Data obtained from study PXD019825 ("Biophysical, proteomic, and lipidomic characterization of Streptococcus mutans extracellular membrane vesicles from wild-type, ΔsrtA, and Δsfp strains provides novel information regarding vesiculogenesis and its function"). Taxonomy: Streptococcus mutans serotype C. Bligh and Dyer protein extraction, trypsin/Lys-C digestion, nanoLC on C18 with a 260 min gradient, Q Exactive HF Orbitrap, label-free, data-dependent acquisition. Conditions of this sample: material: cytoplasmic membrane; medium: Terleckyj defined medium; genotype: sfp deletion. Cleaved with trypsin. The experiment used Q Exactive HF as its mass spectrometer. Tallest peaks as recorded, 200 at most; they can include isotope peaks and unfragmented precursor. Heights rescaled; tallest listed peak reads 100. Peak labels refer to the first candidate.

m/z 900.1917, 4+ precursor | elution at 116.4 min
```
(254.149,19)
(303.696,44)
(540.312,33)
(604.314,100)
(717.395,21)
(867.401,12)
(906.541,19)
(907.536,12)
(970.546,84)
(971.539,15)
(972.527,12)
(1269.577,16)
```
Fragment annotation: internal PGV at 254.15, y5-CH4SO at 540.31, y5 at 604.31, y6 at 717.40, y9-CH4SO at 906.54, y9-CH4SO 13C at 907.54, y9 at 970.55, b12 at 1269.58
Peptide: IFSPAPAHFGEDPNANTNIVDWSFPGVLPVM(+15.99)NK (uncertain)